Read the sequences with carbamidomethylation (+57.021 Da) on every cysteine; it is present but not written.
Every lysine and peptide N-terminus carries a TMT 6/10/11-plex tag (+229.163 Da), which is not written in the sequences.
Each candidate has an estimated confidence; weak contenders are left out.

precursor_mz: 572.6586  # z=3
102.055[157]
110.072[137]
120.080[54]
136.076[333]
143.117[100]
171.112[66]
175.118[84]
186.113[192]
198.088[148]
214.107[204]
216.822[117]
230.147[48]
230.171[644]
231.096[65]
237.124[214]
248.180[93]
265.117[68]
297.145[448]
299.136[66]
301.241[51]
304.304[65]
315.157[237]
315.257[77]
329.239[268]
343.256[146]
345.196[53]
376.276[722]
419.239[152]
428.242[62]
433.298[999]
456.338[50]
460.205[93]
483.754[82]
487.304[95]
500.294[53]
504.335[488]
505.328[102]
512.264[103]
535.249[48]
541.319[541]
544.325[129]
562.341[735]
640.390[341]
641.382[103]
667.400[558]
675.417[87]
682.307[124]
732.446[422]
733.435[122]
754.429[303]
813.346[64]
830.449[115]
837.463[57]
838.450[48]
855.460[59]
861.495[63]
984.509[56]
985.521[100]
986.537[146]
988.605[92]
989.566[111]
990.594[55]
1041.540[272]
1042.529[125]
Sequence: VPDVNTEGLEGK, 0.99
PTMs: only the fixed ones | Molecular formula: C69[13C]8H128N16[15N]2O25 | Mass error: +1.9 ppm | Share of listed intensity explained: 51% | Cleavages seen: 10 of 11 | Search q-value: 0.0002 | Protein match: AHNAK nucleoprotein (Ahnak, A0ABK0LFP9) | Residues: 947-958 | Taxon: Rattus norvegicus | Precursor neutral mass: 1714.954 Da | Residues the ladder does not order: P2-D3
Explained peaks: 433.298 [y2], 562.341 [y3], 376.276 [y1], 230.171 [intact tag], 541.319 [b3], 732.446 [y5], 640.390 [b4], 754.429 [b5], 1041.540 [b8], 329.239 [b1], 102.055 [immonium E], 544.325 [y3-H2O], 143.117 [GL-CO internal], 675.417 [y4], 171.112 [GL internal], 231.096 [TE internal], 861.495 [y6], 837.463 [b6-H2O], 301.241 [a1], 838.450 [b6-NH3]

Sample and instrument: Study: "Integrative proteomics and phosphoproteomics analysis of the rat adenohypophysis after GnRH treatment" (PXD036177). The sample was sourced from Rattus norvegicus. Digested with trypsin. Acquired on Q Exactive HF with HCD.